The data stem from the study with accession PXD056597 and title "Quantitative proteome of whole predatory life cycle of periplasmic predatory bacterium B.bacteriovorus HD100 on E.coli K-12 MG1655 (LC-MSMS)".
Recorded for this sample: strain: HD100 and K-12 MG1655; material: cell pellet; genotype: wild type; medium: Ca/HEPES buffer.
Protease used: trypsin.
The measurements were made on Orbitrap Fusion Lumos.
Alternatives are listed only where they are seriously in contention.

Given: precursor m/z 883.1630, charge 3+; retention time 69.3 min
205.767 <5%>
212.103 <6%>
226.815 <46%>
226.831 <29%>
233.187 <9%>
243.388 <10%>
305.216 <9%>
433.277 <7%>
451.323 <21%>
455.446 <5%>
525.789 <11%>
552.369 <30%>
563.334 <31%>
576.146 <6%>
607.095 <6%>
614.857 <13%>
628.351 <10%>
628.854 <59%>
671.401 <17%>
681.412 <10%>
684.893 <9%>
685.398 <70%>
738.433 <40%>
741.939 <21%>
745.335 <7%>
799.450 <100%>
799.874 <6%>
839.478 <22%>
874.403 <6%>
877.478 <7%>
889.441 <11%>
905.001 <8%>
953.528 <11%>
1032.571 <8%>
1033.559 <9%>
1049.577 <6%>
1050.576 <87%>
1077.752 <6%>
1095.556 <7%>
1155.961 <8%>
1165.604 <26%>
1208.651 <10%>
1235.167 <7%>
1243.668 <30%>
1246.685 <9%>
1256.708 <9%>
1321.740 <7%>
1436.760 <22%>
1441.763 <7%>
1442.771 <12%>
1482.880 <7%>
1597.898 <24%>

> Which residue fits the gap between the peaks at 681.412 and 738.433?
The difference is 57.021, which corresponds to glycine (G), residue mass 57.021.

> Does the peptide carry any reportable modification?
Modified: yes (a TMTpro tag on the N-terminus, a TMTpro tag on K2 and a TMTpro tag on K15).

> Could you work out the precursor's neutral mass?
Multiplying (m/z − 1.00728) by 3 gives a neutral mass of 2646.467 Da.

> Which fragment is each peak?
| m/z | ion |
|---|---|
| 212.103 | PN internal |
| 305.216 | cleaved tag |
| 433.277 | b1 |
| 451.323 | y1 |
| 525.789 | y7²⁺ |
| 552.369 | y2 |
| 563.334 | b4²⁺ |
| 628.854 | b5²⁺ |
| 681.412 | y3 |
| 685.398 | b6²⁺ |
| 738.433 | y4 |
| 741.939 | b7²⁺ |
| 799.450 | b8²⁺ |
| 839.478 | y5 |
| 877.478 | p-NH3³⁺ |
| 905.001 | b10²⁺ |
| 953.528 | y6 |
| 1032.571 | y7-H2O |
| 1033.559 | y7-NH3 |
| 1050.576 | y7 |
| 1165.604 | y8 |
| 1256.708 | b5 |
| 1482.880 | b7 |
| 1597.898 | b8 |

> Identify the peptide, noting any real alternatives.
1. (+304.21)-QK(+304.21)MEMLIDPNTGETK(+304.21) (90%)

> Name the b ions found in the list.
b1, b4, b5, b6, b7, b8 and b10.

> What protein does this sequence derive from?
DUF3108 domain-containing protein (Bd0042, Q6MRN3), residues 91 to 105.

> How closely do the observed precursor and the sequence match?
That is an error of +4.9 ppm, since the calculated m/z is 883.1587.